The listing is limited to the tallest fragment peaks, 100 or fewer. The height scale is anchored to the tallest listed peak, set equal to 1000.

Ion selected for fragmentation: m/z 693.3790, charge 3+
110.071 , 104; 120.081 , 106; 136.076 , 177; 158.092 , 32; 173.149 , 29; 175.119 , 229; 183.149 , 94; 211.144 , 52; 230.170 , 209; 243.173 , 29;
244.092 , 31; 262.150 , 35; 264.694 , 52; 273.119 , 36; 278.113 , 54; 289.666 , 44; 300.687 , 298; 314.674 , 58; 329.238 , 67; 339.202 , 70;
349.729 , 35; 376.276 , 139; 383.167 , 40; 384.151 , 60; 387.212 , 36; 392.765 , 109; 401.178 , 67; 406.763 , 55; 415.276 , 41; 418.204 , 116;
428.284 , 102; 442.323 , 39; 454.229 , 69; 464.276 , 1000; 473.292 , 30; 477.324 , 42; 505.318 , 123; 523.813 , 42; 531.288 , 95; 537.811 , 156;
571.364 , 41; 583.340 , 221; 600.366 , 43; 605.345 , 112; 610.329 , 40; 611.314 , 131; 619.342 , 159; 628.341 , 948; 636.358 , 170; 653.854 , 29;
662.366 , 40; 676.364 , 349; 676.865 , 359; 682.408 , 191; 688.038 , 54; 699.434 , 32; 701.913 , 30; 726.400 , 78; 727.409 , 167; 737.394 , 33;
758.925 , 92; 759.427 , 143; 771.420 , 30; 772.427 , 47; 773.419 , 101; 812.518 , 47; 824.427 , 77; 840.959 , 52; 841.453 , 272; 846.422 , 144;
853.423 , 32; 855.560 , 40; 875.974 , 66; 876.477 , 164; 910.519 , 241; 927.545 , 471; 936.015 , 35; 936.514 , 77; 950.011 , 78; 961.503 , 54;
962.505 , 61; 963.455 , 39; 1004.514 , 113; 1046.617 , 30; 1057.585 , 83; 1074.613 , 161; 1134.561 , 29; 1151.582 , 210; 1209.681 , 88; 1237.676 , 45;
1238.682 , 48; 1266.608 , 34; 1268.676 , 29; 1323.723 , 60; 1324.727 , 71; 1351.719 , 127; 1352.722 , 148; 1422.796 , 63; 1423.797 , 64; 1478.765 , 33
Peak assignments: 175.119 is y1 +R, 418.204 is y3 +QD, 531.288 is y4 +I, 628.341 is y5 +P, 314.674 is y5(2+), 727.409 is y6 +V, 841.453 is y7 +N, 1004.514 is y8 +Y, 1151.582 is y9 +F, 1266.608 is y10 +D, 1478.765 is y12 +VL, 329.238 is b1 +[TMT6plex]-V, 243.173 is b2(2+) +R, 600.366 is b3 +D, 300.687 is b3(2+), 699.434 is b4 +V, 812.518 is b5 +L, 406.763 is b5(2+), 927.545 is b6 +D, 464.276 is b6(2+), 1074.613 is b7 +F, 537.811 is b7(2+), 1237.676 is b8 +Y, 619.342 is b8(2+), 1351.719 is b9 +N, 676.364 is b9(2+), 158.092 is y1-17, 273.119 is y2-17, 401.178 is y3-17, 610.329 is y5-18, 611.314 is y5-17, 824.427 is y7-17, 1134.561 is y9-17, 583.340 is b3-17, 682.408 is b4-17, 910.519 is b6-17, 1057.585 is b7-17, 1046.617 is a7, 1209.681 is a8, 1323.723 is a9, 183.149 is int(PI-28), 211.144 is int(PI), 244.092 is int(QD), 278.113 is int(YN), 339.202 is int(PIQ), 454.229 is int(PIQD), 120.081 is F immonium, 136.076 is Y immonium, 230.170 is whole tag, 676.865 is b9(2+) 13C, 1238.682 is b8 13C, 1324.727 is a9 13C, 1352.722 is b9 13C
Match: [TMT6plex]-VRDVLDFYNVPIQDR
Confidence: 99%
Not ruled out: none found
PTMs: a TMT 6/10/11-plex tag on the N-terminus; Molecular formula: C91[13C]4H149N24[15N]O27; Calculated mass: 2077.1159 Da; Matched intensity: 72%; Protein: Large ribosomal subunit protein mL50 (MRPL50, Q8N5N7); Precursor neutral mass: 2077.115 Da

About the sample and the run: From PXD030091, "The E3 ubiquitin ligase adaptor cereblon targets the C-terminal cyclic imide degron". Species listed for the study: Homo sapiens and Bos taurus. Experimental condition: strain: MM.1S; material: cells. enzyme=trypsin. Instrument used: Orbitrap Fusion Lumos. Fragmentation used: HCD.